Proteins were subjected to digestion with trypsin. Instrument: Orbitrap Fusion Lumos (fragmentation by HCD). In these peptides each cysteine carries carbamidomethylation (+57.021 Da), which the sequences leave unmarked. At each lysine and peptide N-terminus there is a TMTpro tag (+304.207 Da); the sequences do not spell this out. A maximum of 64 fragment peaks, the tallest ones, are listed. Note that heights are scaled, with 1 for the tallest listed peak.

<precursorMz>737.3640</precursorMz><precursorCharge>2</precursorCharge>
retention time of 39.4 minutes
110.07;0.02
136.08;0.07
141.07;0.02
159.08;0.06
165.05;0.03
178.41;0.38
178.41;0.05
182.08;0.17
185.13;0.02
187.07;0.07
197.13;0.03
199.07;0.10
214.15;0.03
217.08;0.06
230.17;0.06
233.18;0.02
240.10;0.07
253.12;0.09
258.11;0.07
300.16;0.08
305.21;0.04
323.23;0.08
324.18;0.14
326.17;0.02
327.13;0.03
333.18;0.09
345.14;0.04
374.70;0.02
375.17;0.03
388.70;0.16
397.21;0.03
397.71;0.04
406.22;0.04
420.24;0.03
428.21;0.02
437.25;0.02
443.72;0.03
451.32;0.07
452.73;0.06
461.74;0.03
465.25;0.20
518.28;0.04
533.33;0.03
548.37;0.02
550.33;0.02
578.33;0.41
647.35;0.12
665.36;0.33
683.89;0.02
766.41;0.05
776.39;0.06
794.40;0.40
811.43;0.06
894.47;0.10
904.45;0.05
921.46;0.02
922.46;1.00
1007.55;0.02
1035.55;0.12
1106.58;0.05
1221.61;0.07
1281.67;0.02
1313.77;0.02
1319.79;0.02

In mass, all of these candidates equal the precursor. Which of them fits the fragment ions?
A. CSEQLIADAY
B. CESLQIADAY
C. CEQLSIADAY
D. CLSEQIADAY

D

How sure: 0.99
Explained peaks: 922.46 [b5], 578.33 [b2], 794.40 [b4], 665.36 [b3], 465.25 [b1], 182.08 [y1], 647.35 [b3-H2O], 1035.55 [b6], 199.07 [internal SE-H2O], 894.47 [a5], 253.12 [y2], 300.16 [internal IAD], 240.10 [internal EQ-H2O], 258.11 [internal EQ], 187.07 [internal AD], 1221.61 [b8], 136.08 [imm. Y], 159.08 [internal AD-CO], 776.39 [b4-H2O], 217.08 [internal SE], 766.41 [a4], 904.45 [b5-H2O], 1106.58 [b7], 305.21 [cleaved tag], 345.14 [internal SEQ], 327.13 [internal SEQ-H2O], 550.33 [a2], 1007.55 [a6], 428.21 [internal QIAD], 437.25 [a1], 185.13 [internal IA]